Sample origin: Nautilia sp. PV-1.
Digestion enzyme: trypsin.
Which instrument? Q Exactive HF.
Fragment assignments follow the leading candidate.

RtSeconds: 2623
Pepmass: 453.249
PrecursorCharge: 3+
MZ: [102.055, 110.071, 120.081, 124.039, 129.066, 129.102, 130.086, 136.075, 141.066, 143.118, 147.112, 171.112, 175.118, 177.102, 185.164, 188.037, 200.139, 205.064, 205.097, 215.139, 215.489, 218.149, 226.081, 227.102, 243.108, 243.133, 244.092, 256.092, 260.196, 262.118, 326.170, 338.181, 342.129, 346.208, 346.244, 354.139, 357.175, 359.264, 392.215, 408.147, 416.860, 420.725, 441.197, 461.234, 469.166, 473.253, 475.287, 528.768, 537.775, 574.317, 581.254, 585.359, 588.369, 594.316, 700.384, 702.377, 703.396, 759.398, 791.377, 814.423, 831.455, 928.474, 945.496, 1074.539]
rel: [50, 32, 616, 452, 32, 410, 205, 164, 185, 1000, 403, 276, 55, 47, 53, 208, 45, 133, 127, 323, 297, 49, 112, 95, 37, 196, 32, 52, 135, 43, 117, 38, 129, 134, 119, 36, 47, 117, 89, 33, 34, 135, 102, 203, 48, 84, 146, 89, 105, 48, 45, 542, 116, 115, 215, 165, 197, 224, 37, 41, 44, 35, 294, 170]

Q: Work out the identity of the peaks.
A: 147.112 y1 | 346.244 y3 | 475.287 y4 | 588.369 y5 | 703.396 y6 | 831.455 y7 | 945.496 y8 | 473.253 y8^2+ | 1074.539 y9 | 537.775 y9^2+ | 594.316 y10^2+ | 171.112 b2 | 129.102 y1-18 | 130.086 y1-17 | 814.423 y7-17 | 928.474 y8-17 | 528.768 y9-18^2+ | 143.118 a2 | 357.175 IEN internal | 102.055 immonium E

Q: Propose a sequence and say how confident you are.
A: AVIENQDLEAKK (confidence 0.98)
Further peaks fit a co-eluting peptide: FGGAIDGAAK, 2+, precursor 453.74. Ions: 205.097 b2 | 218.149 y2 | 262.118 b3 | 346.208 y4 | 461.234 y5 | 574.317 y6 | 702.377 y8 | 759.398 y9